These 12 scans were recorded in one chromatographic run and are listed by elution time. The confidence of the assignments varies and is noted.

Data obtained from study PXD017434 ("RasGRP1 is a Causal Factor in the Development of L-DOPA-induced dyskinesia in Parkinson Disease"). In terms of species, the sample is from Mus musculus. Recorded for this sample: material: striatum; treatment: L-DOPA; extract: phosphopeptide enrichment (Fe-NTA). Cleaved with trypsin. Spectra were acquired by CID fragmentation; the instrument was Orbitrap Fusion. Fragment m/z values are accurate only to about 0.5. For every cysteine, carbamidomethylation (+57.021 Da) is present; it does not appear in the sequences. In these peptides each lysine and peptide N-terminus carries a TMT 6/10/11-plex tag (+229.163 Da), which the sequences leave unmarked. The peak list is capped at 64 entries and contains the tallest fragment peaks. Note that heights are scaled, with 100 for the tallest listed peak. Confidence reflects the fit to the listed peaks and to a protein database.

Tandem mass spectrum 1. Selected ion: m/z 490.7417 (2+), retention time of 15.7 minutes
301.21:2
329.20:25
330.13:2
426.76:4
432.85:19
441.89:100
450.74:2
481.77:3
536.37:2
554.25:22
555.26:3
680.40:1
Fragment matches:
329.20,y(3)
301.21,b(1)
554.25,b(4)-H3PO4
441.89,parent-H3PO4^2
481.77,parent-H2O^2
555.26,b(4)-H3PO4+i
Match: APSS(ph)PGR
Match probability: 75%
Other contenders: APS(ph)SPGR, 10%
Source protein: Hepatic and glial cell adhesion molecule (Hepacam, Q640R3)
Taxon: Mus musculus
Observed mass: 979.469 Da

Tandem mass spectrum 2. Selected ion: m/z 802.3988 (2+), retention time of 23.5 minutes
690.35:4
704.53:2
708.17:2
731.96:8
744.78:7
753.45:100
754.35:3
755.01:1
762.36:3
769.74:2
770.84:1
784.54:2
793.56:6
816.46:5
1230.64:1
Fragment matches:
690.35,y(6)
816.46,b(3)-H3PO4
1230.64,b(7)-H3PO4
753.45,parent-H3PO4^2
793.56,parent-H2O^2
Match: CKS(ph)PTSETR
Match probability: 90%
Mass error: -0.8 ppm
Share of listed intensity explained: 79%
Source protein: Isoform 2 of Syntaxin-binding protein 5-like (Stxbp5l, Q5DQR4-2)
Taxon: Mus musculus
Observed mass: 1602.783 Da

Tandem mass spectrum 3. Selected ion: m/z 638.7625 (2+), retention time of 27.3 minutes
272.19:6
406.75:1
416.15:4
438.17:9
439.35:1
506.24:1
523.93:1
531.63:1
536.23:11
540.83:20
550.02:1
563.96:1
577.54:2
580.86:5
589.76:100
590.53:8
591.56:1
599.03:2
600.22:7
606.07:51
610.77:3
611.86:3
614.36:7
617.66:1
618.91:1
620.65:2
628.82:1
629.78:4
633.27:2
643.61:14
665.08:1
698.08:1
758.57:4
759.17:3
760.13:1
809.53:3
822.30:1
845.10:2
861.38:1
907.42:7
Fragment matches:
272.19,y(2)
536.23,y(4)
416.15,b(2)
438.17,y(4)-H3PO4
643.61,b(5)-H3PO4
907.42,b(7)-H3PO4
589.76,parent-H3PO4^2
629.78,parent-H2O^2
Match: ADSAS(ph)PS(ph)PR
Match probability: 80%
Other contenders: ADS(ph)ASPS(ph)PR, 15%
Source protein: G protein-regulated inducer of neurite outgrowth 1 (Gprin1, Q3UNH4)
Taxon: Mus musculus
Observed mass: 1275.510 Da

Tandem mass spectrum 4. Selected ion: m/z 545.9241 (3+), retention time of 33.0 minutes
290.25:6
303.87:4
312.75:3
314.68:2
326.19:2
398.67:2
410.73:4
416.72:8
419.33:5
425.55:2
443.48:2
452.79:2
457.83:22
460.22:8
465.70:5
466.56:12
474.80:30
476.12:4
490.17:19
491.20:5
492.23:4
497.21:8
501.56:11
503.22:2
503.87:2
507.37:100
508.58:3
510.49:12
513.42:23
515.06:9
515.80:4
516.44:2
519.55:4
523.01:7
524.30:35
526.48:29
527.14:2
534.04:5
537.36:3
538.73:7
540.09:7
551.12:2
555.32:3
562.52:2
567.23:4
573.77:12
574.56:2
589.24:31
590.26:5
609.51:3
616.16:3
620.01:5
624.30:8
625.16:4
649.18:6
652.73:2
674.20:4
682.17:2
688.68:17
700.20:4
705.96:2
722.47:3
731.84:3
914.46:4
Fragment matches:
290.25,y(2)
419.33,y(3)
490.17,y(4)
589.24,y(5)
914.46,y(8)
457.83,y(8)^2
555.32,b(3)
474.80,b(6)^2
524.30,b(7)^2
573.77,b(8)^2
609.51,b(9)^2
537.36,b(3)-H2O
624.30,b(4)-H3PO4
312.75,b(4)-H3PO4^2
513.42,parent-H3PO4^3
491.20,y(4)+i
590.26,y(5)+i
Match: HTSS(ph)PEVVAEDR
Match probability: 95%
Mass error: +0.0 ppm
Share of listed intensity explained: 39%
Source protein: Rho family-interacting cell polarization regulator 1 (Ripor1, Q68FE6)
Taxon: Mus musculus
Observed mass: 1634.750 Da

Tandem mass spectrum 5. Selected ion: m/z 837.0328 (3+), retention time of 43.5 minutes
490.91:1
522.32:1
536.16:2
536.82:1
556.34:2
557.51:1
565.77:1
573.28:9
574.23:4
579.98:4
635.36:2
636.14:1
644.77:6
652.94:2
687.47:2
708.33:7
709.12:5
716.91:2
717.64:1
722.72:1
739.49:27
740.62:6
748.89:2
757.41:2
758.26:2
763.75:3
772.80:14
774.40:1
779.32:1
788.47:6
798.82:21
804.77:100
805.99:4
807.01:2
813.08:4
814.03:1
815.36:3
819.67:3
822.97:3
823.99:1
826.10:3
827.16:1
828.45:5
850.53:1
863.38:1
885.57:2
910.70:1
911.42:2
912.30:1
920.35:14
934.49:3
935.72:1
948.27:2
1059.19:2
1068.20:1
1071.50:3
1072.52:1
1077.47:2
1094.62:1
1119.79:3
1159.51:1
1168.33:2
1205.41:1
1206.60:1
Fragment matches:
573.28,y(5)
788.47,y(13)^2
687.47,b(5)
934.49,b(7)
1071.50,b(8)
579.98,b(9)^2
708.33,b(11)^2
772.80,b(12)^2
885.57,b(14)^2
920.35,b(15)-H3PO4^2
739.49,y(7)-H3PO4 or y(13)-H3PO4^2
804.77,parent-H3PO4^3
574.23,y(5)+i
1072.52,b(8)+i
Match: VASAESCHSEQQEPS(ph)PTAER
Match probability: 95%
Mass error: -1.0 ppm
Share of listed intensity explained: 61%
Source protein: Alpha- and gamma-adaptin-binding protein p34 (Aagab, Q8R2R3)
Taxon: Mus musculus
Observed mass: 2508.077 Da

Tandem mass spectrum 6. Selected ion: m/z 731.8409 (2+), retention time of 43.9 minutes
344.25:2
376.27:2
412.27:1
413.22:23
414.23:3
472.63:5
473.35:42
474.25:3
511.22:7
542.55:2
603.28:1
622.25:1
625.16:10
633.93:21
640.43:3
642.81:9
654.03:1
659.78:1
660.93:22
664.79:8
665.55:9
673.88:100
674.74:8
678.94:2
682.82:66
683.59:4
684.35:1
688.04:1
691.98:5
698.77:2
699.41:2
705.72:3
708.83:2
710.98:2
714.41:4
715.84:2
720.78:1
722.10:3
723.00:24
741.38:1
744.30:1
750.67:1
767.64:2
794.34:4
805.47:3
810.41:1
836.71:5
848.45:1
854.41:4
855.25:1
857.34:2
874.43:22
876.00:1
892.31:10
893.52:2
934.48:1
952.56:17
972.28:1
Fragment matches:
473.35,y(2)
640.43,y(3)
952.56,y(6)
344.25,b(1)
511.22,b(2)
854.41,y(6)-H3PO4
413.22,b(2)-H3PO4
805.47,b(5)-H2O
892.31,b(6)-H3PO4
682.82,parent-H3PO4^2
723.00,parent-H2O^2
414.23,b(2)-H3PO4+i
474.25,y(2)+i
855.25,y(6)-H3PO4+i
Match: NS(ph)PNTS(ph)PK
Match probability: 98%
Mass error: +0.1 ppm
Share of listed intensity explained: 42%
Source protein: Calcium-activated potassium channel subunit alpha-1 (Kcnma1, Q08460)
Taxon: Mus musculus
Observed mass: 1461.667 Da

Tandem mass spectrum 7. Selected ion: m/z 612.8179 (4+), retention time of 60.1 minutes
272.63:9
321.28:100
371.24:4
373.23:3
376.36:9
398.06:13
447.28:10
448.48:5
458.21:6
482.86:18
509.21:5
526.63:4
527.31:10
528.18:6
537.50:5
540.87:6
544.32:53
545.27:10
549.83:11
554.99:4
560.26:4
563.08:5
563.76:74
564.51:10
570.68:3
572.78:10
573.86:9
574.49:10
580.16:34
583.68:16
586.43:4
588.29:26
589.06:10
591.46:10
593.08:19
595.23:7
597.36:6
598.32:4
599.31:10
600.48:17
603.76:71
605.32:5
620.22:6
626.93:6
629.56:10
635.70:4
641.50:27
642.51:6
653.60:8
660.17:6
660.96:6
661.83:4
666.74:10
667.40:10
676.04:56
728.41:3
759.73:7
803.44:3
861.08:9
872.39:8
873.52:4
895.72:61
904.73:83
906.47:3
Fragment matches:
376.36,y(1)
447.28,y(2)
544.32,y(3)
272.63,y(3)^2
641.50,y(4)
321.28,y(4)^2
728.41,y(5)
549.83,y(9)^2
599.31,y(10)^2
560.26,b(3)
676.04,b(10)^2
803.44,b(13)^2
861.08,b(14)^2
904.73,b(15)^2
588.29,parent-H3PO4^4
545.27,y(3)+i
642.51,y(4)+i
Match: RSSQPS(ph)PTTVPASDSPPAK
Match probability: 35%
Other contenders: RSSQPSPT(ph)TVPASDSPPAK, 30%; RSSQPSPTT(ph)VPASDSPPAK, 25%
Source protein: MAP7 domain-containing protein 1 (Map7d1, A2AJI0)
Taxon: Mus musculus
Observed mass: 2447.242 Da

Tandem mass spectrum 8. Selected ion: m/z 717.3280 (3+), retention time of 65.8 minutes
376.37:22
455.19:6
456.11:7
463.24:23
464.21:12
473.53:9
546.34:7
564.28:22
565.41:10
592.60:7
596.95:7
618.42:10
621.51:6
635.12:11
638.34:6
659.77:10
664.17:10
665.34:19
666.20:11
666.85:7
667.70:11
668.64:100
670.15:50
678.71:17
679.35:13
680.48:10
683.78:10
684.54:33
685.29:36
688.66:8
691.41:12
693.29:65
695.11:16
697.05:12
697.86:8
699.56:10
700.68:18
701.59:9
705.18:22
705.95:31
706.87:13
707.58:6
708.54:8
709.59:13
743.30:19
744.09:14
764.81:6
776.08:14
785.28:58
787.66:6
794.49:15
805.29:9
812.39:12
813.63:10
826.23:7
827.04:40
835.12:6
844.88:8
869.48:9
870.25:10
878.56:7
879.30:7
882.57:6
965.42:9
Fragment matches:
376.37,y(1)
463.24,y(2)
812.39,y(5)
700.68,y(11)^2
635.12,b(3)
670.15,b(10)^2
743.30,b(11)^2
546.34,y(3)-H2O
564.28,y(3) or y(8)^2
665.34,y(4) or y(10)^2
684.54,parent-H3PO4^3
Match: THS(ph)DASDDEAFTTSK
Match probability: 55%
Other contenders: THSDAS(ph)DDEAFTTSK, 30%; T(ph)HSDASDDEAFTTSK, 15%
Source protein: Rho GTPase-activating protein 5 (Arhgap5, P97393)
Taxon: Mus musculus
Observed mass: 2148.962 Da

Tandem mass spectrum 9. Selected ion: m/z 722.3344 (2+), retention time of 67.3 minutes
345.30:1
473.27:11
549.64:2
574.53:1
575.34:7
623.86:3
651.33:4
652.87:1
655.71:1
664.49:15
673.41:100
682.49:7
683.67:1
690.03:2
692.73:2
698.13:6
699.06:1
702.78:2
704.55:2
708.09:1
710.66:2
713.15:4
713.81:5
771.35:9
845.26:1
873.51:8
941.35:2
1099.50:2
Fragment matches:
771.35,y(6)
575.34,b(3)-H3PO4
673.41,parent-H3PO4^2
713.15,parent-H2O^2
Match: EFS(ph)PSFQHR
Match probability: 60%
Observed mass: 1442.654 Da

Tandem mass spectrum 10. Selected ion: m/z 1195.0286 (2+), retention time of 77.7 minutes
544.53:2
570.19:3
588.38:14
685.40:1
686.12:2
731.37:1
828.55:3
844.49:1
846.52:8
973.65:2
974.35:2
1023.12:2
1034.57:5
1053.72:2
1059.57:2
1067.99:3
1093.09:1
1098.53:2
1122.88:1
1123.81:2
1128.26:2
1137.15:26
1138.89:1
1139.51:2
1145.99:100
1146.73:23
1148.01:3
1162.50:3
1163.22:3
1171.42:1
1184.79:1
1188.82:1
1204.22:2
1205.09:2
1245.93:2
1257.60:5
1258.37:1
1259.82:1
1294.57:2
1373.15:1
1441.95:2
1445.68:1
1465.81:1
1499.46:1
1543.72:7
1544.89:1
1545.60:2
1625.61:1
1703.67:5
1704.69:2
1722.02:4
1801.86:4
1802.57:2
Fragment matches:
588.38,y(5)
1034.57,y(9)
1543.72,y(13)
846.52,b(6)
1059.57,b(8)
1801.86,b(14)
1445.68,y(13)-H3PO4
828.55,b(6)-H2O
1257.60,b(10)-H3PO4
1145.99,parent-H3PO4^2
1544.89,y(13)+i
Match: DSGLEDGRES(ph)PSFDTPSQR
Match probability: 98%
Mass error: -0.3 ppm
Share of listed intensity explained: 55%
Source protein: Sodium-driven chloride bicarbonate exchanger (Slc4a10, Q5DTL9)
Taxon: Mus musculus
Observed mass: 2388.043 Da

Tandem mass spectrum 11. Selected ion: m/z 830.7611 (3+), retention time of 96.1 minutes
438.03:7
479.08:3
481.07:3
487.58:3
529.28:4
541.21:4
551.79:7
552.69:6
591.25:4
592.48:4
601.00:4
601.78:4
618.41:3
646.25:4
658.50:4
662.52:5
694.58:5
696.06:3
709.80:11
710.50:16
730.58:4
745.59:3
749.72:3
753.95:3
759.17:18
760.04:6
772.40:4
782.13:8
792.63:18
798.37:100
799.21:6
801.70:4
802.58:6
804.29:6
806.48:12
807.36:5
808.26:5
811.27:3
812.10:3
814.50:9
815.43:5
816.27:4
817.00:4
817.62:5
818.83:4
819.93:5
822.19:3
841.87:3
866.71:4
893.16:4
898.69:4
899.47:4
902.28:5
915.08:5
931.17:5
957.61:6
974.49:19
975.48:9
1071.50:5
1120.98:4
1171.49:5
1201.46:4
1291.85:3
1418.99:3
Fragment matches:
591.25,y(3)
662.52,y(4)
974.49,y(7)
759.17,b(9)^2
915.08,b(12)^2
709.80,b(9)-H3PO4^2
798.37,parent-H3PO4^3
975.48,y(7)+i
Match: KSMS(ph)LDMGQPSQANTK
Match probability: 60%
Other contenders: KS(ph)MSLDMGQPSQANTK, 35%
Source protein: Neurofibromin (Nf1, Q04690)
Taxon: Mus musculus
Observed mass: 2489.261 Da

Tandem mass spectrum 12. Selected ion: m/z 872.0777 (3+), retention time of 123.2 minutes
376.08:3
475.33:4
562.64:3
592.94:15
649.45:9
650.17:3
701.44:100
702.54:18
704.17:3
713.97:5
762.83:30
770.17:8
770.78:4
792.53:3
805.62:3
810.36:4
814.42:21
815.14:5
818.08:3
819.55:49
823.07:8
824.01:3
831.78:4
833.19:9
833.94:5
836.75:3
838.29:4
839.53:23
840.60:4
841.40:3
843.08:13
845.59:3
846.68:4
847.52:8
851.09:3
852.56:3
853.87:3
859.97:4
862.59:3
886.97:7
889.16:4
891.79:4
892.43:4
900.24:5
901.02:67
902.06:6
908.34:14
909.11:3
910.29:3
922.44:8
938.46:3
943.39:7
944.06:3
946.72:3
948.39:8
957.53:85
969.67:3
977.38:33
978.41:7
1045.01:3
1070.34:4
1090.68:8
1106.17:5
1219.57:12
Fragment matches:
475.33,y(4)
701.44,y(6)
814.42,y(7)
977.38,y(8)
1090.68,y(9)
1219.57,y(10)
843.08,y(14)^2
886.97,y(15)^2
762.83,b(12)^2
819.55,b(13)^2
901.02,b(14)^2
957.53,b(15)^2
1106.17,b(18)^2
592.94,b(10)-H3PO4^2
649.45,b(11)-H3PO4^2
713.97,b(12)-H3PO4^2
770.17,b(13)-H3PO4^2
908.34,b(15)-H3PO4^2
948.39,b(15)-H2O^2
839.53,parent-H3PO4^3
702.54,y(6)+i
978.41,y(8)+i
Match: HSSATESADS(ph)IEIYIPEAQTR
Match probability: 55%
Other contenders: HSS(ph)ATESADSIEIYIPEAQTR, 10%; HS(ph)SATESADSIEIYIPEAQTR, 10%; HSSATES(ph)ADSIEIYIPEAQTR, 10%
Source protein: Disks large-associated protein 3 (Dlgap3, Q6PFD5)
Taxon: Mus musculus
Observed mass: 2613.211 Da